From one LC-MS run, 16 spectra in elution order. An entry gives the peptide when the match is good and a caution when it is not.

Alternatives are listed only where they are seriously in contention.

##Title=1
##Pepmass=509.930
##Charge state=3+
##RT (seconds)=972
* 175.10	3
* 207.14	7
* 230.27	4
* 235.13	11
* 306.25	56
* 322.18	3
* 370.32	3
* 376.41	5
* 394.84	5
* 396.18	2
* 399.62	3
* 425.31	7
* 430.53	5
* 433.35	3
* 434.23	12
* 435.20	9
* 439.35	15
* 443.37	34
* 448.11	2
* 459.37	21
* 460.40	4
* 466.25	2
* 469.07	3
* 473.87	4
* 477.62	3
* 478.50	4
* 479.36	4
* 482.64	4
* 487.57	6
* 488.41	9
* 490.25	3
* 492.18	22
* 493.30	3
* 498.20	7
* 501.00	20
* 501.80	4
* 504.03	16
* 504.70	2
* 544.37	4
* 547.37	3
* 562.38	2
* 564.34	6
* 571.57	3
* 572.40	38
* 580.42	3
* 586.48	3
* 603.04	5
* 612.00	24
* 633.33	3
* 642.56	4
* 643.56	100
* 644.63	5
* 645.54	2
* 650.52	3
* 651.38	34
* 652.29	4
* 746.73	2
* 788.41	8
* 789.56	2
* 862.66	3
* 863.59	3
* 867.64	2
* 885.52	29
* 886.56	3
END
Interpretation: (+229.16)-TQLAPHSEQ(+0.98)MR
Confidence in the match: secure
Close rivals: nothing close
Chemical formula: C61[13C]4H107N18[15N]O21S | Intensity explained: 66% | Backbone bonds with an ion: 7 of 10 | Precursor neutral mass: 1526.768 Da
Assignments: y2 at 306.25 | y6^2 at 394.84 | y7-18^2 at 434.23 | b6^2 at 439.35 | y7^2 at 443.37 | b2 at 459.37 | b2 M+1 at 460.40 | precursor-18^3 at 504.03 | y4 at 564.34 | b3 at 572.40 | b9^2 at 612.00 | b4 at 643.56 | b4 M+1 at 644.63 | y5 at 651.38 | y5 M+1 at 652.29 | y6 at 788.41 | y6 M+1 at 789.56 | y7 at 885.52 | y7 M+1 at 886.56

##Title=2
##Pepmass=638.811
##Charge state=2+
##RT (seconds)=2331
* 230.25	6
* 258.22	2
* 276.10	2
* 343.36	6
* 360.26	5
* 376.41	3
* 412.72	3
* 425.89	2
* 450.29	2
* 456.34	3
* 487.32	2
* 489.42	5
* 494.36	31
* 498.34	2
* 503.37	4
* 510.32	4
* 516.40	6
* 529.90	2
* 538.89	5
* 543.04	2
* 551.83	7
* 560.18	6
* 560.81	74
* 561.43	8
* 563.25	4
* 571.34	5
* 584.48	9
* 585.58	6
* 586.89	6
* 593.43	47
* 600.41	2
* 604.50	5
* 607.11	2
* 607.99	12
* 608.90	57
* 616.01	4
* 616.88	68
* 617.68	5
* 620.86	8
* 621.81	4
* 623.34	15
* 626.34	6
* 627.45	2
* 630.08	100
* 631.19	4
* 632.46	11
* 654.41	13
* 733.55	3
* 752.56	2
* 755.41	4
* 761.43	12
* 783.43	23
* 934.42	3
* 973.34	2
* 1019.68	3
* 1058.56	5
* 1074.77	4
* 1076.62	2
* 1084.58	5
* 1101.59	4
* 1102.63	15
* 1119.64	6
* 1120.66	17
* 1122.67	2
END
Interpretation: (+229.16)-IC(+57.02)EEAFTR plus a sodium ion in place of a proton (+21.982 Da), site not determined
Confidence in the match: probable
Close rivals: nothing close
Precursor neutral mass: 1275.607 Da
Assignments: y2-18 at 258.22 | b1 at 343.36 | y4 at 494.36 | b2 at 503.37 | y5 at 623.34 | a3 at 626.34 | precursor-18^2 at 630.08 | b3 at 654.41 | a4 at 755.41 | b4 at 783.43 | y7 at 934.42 | b7-18 at 1084.58 | b7 at 1102.63

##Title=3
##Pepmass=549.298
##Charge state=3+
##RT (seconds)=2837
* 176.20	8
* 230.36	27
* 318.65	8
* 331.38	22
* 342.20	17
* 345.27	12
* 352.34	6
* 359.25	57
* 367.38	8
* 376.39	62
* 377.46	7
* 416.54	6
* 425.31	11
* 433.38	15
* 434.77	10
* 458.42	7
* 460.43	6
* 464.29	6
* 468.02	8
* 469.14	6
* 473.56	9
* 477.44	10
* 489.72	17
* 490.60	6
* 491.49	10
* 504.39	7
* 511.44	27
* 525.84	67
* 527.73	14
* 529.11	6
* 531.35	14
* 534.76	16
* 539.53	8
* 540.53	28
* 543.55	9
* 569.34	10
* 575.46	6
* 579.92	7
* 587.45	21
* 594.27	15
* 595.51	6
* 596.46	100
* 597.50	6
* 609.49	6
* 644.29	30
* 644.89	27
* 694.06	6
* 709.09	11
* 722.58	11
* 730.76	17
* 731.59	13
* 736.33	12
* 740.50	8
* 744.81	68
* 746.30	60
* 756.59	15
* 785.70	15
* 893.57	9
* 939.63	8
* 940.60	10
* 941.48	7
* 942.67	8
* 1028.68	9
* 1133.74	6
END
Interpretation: (+229.16)-EPIVGSTDYGK(+229.16) with a sodium ion in place of a proton (+21.982 Da); the site is not settled
Confidence in the match: probable
Close rivals: nothing close
Precursor neutral mass: 1644.872 Da
Assignments: a1 at 331.38 | b1 at 359.25 | y4^2 at 367.38 | y1 at 376.39 | y1 M+1 at 377.46 | y2 at 433.38 | y7^2 at 489.72 | b8^2 at 525.84 | y8^2 at 539.53 | precursor-18^3 at 543.55 | b3 at 569.34 | y3 at 596.46 | y3 M+1 at 597.50 | y10^2 at 644.29

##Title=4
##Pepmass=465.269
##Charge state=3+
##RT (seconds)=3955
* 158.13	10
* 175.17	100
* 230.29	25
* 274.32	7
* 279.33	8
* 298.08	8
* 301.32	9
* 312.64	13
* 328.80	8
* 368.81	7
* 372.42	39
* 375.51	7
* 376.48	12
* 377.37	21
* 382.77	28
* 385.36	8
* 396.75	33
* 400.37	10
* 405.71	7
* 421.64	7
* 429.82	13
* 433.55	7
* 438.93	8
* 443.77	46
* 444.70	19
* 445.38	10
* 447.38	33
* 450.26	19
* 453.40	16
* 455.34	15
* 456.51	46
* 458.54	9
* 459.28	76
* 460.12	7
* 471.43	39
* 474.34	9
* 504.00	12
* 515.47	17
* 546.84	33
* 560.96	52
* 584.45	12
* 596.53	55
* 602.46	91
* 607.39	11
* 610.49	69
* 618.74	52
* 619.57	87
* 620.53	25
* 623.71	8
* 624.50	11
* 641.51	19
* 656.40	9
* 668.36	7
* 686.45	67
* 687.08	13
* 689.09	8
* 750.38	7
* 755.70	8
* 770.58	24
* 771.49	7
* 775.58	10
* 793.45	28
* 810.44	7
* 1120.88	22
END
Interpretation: unknown
Precursor neutral mass: 1392.785 Da

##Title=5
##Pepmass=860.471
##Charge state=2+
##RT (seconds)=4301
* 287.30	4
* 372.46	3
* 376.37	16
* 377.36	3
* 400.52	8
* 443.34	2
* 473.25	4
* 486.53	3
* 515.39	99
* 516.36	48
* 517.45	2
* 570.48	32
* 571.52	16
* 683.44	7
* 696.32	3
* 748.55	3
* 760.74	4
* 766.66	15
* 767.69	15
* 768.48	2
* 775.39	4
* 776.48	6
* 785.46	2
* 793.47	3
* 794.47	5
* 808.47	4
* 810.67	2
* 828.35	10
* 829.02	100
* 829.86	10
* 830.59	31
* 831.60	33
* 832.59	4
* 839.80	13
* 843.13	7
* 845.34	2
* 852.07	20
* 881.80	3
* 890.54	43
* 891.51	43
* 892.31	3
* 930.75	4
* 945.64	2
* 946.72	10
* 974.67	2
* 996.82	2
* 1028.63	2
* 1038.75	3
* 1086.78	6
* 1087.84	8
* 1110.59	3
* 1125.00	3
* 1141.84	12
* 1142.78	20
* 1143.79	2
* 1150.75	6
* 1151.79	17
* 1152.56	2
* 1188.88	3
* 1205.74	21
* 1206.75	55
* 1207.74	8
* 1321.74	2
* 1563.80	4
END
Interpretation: (+229.16)-GLDPYN(+0.98)M(+15.99)LPPK(+229.16)
Confidence in the match: secure
Close rivals: nothing close
Chemical formula: C73[13C]8H128N14[15N]2O22S | Intensity explained: 33% | Backbone bonds with an ion: 7 of 10 | Precursor neutral mass: 1718.927 Da
Assignments: b1 at 287.30 | a2 at 372.46 | y1 at 376.37 | y1 M+1 at 377.36 | b3 at 515.39 | y3 at 570.48 | y4 at 683.44 | b5 at 775.39 | y5 at 830.59 | b6 at 890.54 | y6 at 945.64 | b8 at 1150.75 | y8 at 1205.74

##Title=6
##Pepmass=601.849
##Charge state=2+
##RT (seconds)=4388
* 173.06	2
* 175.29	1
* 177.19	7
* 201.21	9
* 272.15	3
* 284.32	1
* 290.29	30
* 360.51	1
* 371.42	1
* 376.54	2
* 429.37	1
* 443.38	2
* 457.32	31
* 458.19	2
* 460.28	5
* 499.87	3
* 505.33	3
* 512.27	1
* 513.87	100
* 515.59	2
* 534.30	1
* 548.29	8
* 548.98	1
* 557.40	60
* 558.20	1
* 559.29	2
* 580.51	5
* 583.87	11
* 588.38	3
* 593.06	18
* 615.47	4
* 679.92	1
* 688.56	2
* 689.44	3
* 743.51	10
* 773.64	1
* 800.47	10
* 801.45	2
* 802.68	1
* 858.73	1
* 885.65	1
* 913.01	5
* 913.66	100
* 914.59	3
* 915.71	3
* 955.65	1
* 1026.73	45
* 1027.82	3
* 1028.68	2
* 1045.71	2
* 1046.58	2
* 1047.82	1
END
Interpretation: (+229.16)-LGNTQGIISA
Confidence in the match: secure
Close rivals: nothing close
Chemical formula: C49[13C]4H92N13[15N]O17 | Intensity explained: 48% | Backbone bonds with an ion: 6 of 9 | Precursor neutral mass: 1201.683 Da
Assignments: y2 at 177.19 | y3-18 at 272.15 | y3 at 290.29 | y5-17 at 443.38 | y5 at 460.28 | y6 at 588.38 | precursor-18^2 at 593.06 | b4 at 615.47 | y7 at 689.44 | b5 at 743.51 | b6 at 800.47 | b6 M+1 at 801.45 | b7 at 913.66 | b7 M+1 at 914.59 | b8 at 1026.73 | b8 M+1 at 1027.82

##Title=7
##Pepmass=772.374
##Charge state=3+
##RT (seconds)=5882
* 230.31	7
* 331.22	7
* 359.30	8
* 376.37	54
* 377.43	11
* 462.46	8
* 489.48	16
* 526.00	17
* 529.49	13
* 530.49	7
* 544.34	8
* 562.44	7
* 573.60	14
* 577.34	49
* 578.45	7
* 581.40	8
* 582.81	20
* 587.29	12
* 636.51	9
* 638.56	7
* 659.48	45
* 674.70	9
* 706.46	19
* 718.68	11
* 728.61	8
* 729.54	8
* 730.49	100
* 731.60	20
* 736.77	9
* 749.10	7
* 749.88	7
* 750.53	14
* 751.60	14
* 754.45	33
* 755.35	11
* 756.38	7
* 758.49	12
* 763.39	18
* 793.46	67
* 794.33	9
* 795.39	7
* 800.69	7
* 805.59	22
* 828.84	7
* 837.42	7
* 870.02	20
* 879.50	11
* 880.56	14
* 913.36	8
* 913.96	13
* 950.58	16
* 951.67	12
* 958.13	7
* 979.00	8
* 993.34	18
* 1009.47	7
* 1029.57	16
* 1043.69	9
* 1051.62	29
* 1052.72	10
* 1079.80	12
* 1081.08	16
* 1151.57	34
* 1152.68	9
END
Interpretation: (+229.16)-TMDEMGQEIPSDAPWK(+229.16) with a sodium ion in place of a proton (+21.982 Da); the site is not settled
Confidence in the match: probable
Close rivals: nothing close
Precursor neutral mass: 2314.100 Da
Assignments: b1 at 331.22 | y1-17 at 359.30 | y1 at 376.37 | y1 M+1 at 377.43 | b2 at 462.46 | y2 at 562.44 | b3 at 577.34 | b3 M+1 at 578.45 | y8^2 at 582.81 | y9-18^2 at 638.56 | y3 at 659.48 | b4 at 706.46 | y4 at 730.49 | y4 M+1 at 731.60 | b12^2 at 793.46 | y12^2 at 805.59 | b13^2 at 828.84 | b5 at 837.42 | y13^2 at 870.02 | y15^2 at 993.34 | y7 at 1051.62 | y7 M+1 at 1052.72 | b8 at 1151.57 | b8 M+1 at 1152.68

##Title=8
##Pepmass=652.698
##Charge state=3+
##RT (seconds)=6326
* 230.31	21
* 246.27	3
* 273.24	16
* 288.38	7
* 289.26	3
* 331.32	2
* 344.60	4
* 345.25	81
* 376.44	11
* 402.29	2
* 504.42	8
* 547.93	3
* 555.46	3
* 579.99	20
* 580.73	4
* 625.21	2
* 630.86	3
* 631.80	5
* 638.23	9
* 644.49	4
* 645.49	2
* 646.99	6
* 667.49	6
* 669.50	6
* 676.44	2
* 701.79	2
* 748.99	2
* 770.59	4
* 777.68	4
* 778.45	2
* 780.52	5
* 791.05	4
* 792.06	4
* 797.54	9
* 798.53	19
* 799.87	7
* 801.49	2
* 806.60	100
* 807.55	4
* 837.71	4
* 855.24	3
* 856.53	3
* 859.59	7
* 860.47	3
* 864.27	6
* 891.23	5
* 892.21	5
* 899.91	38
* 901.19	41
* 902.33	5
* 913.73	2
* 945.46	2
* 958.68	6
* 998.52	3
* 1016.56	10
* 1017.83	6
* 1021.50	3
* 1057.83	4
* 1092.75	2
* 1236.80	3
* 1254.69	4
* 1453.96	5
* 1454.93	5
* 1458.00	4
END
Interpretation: unknown
Precursor neutral mass: 1955.072 Da

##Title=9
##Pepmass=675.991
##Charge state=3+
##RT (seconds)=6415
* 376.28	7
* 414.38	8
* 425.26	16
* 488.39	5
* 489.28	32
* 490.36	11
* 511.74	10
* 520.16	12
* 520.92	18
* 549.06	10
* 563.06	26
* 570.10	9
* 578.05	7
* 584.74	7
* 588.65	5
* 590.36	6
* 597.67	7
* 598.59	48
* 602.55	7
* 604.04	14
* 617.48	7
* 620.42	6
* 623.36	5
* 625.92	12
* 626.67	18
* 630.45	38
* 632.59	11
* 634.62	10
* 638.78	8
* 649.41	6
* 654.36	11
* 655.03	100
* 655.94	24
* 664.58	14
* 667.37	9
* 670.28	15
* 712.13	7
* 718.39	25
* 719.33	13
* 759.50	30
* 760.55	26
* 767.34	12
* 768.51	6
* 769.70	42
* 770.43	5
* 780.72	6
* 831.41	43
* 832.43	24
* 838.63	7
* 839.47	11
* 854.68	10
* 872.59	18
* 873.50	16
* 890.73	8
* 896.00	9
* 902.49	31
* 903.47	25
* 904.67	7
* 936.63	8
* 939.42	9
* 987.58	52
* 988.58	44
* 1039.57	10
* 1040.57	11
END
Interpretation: (+229.16)-AISEELDHALNDM(+15.99)TSI with a sodium ion in place of a proton (+21.982 Da) (unlocalised)
Confidence in the match: probable
Close rivals: nothing close
Precursor neutral mass: 2024.951 Da
Assignments: b2 at 414.38 | y9^2 at 520.16 | b8^2 at 563.06 | y10^2 at 578.05 | b9^2 at 598.59 | b4 at 630.45 | y11^2 at 634.62 | b10^2 at 655.03 | precursor-18^3 at 670.28 | b11^2 at 712.13 | y6 at 718.39 | y6 M+1 at 719.33 | b5 at 759.50 | y7 at 831.41 | y7 M+1 at 832.43 | b6 at 872.59 | y8 at 902.49 | b7 at 987.58 | y9 at 1039.57

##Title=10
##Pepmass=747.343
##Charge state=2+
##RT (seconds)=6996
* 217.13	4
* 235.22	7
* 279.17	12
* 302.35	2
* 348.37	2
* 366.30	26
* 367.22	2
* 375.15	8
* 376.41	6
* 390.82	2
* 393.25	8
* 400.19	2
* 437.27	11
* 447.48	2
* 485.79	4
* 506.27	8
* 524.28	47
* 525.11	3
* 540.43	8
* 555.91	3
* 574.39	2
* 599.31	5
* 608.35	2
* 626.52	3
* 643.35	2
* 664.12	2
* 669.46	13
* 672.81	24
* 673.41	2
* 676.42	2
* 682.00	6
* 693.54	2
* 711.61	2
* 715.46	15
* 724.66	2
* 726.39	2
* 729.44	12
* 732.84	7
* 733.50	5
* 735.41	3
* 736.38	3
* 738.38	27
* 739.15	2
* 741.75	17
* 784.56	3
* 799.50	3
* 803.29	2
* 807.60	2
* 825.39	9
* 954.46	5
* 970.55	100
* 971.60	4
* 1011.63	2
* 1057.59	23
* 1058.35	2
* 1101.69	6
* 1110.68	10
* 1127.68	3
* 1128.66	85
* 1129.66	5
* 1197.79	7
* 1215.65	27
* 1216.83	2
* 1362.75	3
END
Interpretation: (+229.16)-YFEN(+0.98)WSASM(+15.99)I
Confidence in the match: secure
Close rivals: nothing close
Chemical formula: C66[13C]4H97N12[15N]O21S | Intensity explained: 71% | Backbone bonds with an ion: 9 of 9 | Precursor neutral mass: 1492.671 Da
Assignments: y2 at 279.17 | y3 at 366.30 | y3 M+1 at 367.22 | b1 at 393.25 | y4 at 437.27 | y5-18 at 506.27 | y5 at 524.28 | y5 M+1 at 525.11 | b2 at 540.43 | b3 at 669.46 | precursor-18^2 at 738.38 | b4 at 784.56 | y7 at 825.39 | y8 at 954.46 | b5 at 970.55 | b5 M+1 at 971.60 | b6 at 1057.59 | y9 at 1101.69 | b7-18 at 1110.68 | b7 at 1128.66 | b7 M+1 at 1129.66 | b8 at 1215.65 | b8 M+1 at 1216.83 | b9 at 1362.75

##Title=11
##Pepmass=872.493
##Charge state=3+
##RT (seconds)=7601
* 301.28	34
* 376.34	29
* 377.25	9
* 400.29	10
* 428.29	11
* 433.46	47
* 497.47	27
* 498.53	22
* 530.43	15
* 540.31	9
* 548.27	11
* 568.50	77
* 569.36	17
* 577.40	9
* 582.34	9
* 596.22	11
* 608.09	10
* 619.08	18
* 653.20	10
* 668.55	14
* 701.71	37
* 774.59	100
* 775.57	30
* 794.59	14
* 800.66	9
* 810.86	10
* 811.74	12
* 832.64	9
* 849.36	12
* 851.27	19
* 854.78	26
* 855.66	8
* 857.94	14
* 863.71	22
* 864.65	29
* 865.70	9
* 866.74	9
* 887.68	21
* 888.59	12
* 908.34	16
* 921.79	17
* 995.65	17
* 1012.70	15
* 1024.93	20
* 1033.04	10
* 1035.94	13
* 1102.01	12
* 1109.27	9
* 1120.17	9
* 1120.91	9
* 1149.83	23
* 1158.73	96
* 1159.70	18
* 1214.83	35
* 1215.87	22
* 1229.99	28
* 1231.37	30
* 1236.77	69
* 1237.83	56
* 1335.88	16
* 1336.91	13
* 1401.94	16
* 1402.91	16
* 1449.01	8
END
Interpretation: (+229.16)-APVAPSNEATIVPTEIPTSLK(+229.16) + a sodium ion in place of a proton (+21.982 Da) (site open)
Confidence in the match: probable
Close rivals: nothing close
Precursor neutral mass: 2614.457 Da
Assignments: b1 at 301.28 | y1 at 376.34 | y1 M+1 at 377.25 | b3 at 497.47 | b4 at 568.50 | b4 M+1 at 569.36 | y9^2 at 619.08 | y10^2 at 668.55 | y5 at 774.59 | y6 at 887.68 | y6 M+1 at 888.59 | b16^2 at 921.79 | b8 at 995.65 | y17^2 at 1024.93 | b20^2 at 1120.91 | y9 at 1236.77 | y9 M+1 at 1237.83 | y10 at 1335.88 | y10 M+1 at 1336.91 | y11 at 1449.01

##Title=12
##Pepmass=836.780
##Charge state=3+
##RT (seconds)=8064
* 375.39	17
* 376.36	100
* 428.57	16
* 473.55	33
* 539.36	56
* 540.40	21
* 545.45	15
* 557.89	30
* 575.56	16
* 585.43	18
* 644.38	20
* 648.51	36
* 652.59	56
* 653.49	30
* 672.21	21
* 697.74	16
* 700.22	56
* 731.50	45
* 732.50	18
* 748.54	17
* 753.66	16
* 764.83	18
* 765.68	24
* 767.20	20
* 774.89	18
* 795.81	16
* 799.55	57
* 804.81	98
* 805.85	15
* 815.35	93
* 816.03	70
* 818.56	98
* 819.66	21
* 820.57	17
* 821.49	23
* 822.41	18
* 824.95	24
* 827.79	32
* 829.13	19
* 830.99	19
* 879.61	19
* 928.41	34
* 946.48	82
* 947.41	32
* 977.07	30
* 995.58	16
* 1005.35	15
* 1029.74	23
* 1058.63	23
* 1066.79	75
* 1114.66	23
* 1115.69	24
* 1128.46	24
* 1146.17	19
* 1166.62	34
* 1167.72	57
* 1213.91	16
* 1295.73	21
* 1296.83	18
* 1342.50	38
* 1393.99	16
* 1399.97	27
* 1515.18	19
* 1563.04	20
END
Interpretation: (+229.16)-ATSEISPAQVQGYFM(+15.99)LYK(+229.16) via the M+1 peak
Confidence in the match: probable
Close rivals: nothing close
Chemical formula: C109[13C]8H181N23[15N]2O33S | Intensity explained: 43% | Backbone bonds with an ion: 10 of 17 | Precursor neutral mass: 2507.318 Da (M+1 peak)
Assignments: y1 at 376.36 | y2 at 539.36 | y2 M+1 at 540.40 | b9^2 at 557.89 | y3 at 652.59 | y3 M+1 at 653.49 | y9^2 at 697.74 | b12^2 at 700.22 | b5 at 731.50 | b5 M+1 at 732.50 | y4 at 799.55 | b6 at 818.56 | b6 M+1 at 819.66 | b15^2 at 928.41 | y5 at 946.48 | y5 M+1 at 947.41 | b17^2 at 1066.79 | b9 at 1114.66 | y7 at 1166.62

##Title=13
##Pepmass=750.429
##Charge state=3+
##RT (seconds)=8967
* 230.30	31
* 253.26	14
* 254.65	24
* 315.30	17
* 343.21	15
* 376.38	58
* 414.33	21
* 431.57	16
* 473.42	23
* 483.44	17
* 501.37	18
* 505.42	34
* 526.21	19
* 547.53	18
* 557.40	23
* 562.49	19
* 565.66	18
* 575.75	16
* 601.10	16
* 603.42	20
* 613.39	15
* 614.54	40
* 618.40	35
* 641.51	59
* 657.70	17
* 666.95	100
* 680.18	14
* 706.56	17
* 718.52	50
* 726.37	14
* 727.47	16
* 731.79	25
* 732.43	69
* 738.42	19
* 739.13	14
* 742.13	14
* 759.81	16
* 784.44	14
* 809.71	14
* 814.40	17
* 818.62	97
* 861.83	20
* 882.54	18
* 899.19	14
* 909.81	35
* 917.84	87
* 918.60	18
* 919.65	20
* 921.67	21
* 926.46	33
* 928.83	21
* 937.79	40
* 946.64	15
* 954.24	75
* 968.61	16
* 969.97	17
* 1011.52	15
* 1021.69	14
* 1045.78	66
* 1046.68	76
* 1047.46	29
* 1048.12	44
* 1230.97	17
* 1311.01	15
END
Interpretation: (+229.16)-IASLPQEVQDVSLLEK(+229.16) plus a sodium ion in place of a proton (+21.982 Da), site not determined
Confidence in the match: probable
Close rivals: nothing close
Precursor neutral mass: 2248.265 Da
Assignments: y2^2 at 253.26 | a1 at 315.30 | b1 at 343.21 | y1 at 376.38 | b2 at 414.33 | a3 at 473.42 | b3-18 at 483.44 | b3 at 501.37 | y2 at 505.42 | b4 at 614.54 | y3 at 618.40 | y9^2 at 641.51 | b10^2 at 666.95 | y12-18^2 at 809.71 | y5 at 818.62 | y6 at 917.84 | b15-18^2 at 928.83 | b15^2 at 937.79 | y15^2 at 954.24 | b7 at 968.61

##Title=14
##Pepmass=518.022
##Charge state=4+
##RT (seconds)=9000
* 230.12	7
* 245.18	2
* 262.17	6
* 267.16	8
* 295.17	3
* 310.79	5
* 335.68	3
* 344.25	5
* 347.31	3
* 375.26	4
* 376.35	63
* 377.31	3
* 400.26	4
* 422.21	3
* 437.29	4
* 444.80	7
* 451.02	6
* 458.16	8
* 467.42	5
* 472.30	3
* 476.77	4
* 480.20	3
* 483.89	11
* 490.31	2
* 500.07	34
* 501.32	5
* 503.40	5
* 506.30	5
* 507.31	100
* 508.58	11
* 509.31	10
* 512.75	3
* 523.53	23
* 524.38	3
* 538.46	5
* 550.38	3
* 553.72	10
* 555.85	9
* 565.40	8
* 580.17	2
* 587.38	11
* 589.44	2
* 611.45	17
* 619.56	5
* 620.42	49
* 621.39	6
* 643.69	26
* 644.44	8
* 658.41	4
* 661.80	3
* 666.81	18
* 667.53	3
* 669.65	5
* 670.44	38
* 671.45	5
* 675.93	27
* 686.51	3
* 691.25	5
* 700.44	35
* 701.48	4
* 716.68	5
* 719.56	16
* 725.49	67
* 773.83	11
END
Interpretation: (+229.16)-NYIVEDGDIIFFK(+229.16) plus a calcium ion in place of two protons (+37.947 Da), site not determined
Confidence in the match: probable
Close rivals: nothing close
Precursor neutral mass: 2068.059 Da
Assignments: b1 at 344.25 | y1 at 376.35 | y1 M+1 at 377.31 | b2-17 at 490.31 | b2 at 507.31 | y2 at 523.53 | y2 M+1 at 524.38 | y7^2 at 553.72 | b8^2 at 587.38 | y8^2 at 611.45 | b3 at 620.42 | b3 M+1 at 621.39 | b9^2 at 643.69 | y3 at 670.44 | y3 M+1 at 671.45 | y9^2 at 675.93 | b10^2 at 700.44 | b4 at 719.56 | y10^2 at 725.49 | b11^2 at 773.83

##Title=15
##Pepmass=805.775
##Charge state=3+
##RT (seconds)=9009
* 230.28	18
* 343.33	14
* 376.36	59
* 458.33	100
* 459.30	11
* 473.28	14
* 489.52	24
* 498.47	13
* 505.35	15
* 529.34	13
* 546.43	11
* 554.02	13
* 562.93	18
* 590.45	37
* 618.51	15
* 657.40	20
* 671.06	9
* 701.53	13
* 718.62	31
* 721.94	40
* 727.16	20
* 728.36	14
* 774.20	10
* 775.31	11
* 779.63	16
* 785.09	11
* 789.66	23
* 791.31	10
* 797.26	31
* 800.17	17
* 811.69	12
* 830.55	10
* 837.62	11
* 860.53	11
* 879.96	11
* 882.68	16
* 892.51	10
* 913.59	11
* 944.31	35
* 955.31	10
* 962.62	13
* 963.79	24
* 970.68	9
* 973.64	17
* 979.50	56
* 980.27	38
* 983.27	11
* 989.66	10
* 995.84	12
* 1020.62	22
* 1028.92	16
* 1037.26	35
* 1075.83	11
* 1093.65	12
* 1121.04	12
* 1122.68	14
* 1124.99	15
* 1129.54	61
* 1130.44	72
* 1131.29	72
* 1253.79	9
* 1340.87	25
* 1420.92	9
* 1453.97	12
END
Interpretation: no confident match
Precursor neutral mass: 2414.303 Da

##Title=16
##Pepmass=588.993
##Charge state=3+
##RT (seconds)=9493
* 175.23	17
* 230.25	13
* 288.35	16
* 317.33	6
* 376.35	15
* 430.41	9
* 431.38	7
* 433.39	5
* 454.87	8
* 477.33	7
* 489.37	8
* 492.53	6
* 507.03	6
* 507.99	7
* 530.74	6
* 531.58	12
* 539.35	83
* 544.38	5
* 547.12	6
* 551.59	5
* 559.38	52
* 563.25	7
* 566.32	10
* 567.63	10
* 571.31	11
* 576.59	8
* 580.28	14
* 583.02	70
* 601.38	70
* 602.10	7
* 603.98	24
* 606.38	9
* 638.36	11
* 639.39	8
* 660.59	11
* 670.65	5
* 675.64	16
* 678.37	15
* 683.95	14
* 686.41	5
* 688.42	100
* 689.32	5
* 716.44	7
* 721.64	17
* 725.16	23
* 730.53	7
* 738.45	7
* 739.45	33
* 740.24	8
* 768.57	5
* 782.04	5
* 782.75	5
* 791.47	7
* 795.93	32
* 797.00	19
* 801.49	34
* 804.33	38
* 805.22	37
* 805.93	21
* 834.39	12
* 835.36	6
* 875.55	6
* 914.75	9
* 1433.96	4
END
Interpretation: (+229.16)-SLEELLLDANQLR and a sodium ion in place of a proton (+21.982 Da), position not fixed by the fragments
Confidence in the match: probable
Close rivals: nothing close
Precursor neutral mass: 1763.957 Da
Assignments: y1 at 175.23 | y2 at 288.35 | b1 at 317.33 | b2 at 430.41 | y9^2 at 539.35 | b3 at 559.38 | y5 at 601.38 | y10^2 at 603.98 | b10^2 at 675.64 | b4 at 688.42 | b4 M+1 at 689.32 | y12^2 at 725.16 | b11-18^2 at 730.53 | y6 at 738.45 | b11^2 at 739.45 | b12^2 at 795.93 | b5 at 801.49

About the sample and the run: Sampled organism(s): Mus musculus. Cross-sectional aging study of hearts from genetically diverse Diversity Outbred mice at 6, 12 and 18 months of age, combining transcriptome and TMT proteome data to find age-related changes and genetic loci modulating them. Ten mice of mixed age and sex were labelled per TMT 10-plex batch, and each batch was fractionated. Experimental condition: strain: Diversity Outbred; material: heart; mixed in run: 10 mice of ages 6, 12 and 18 months, both sexes. Proteolytic enzyme: trypsin. Instrument = Orbitrap Fusion; fragmentation = CID. MS2 resolution: low (0.5 m/z tolerance).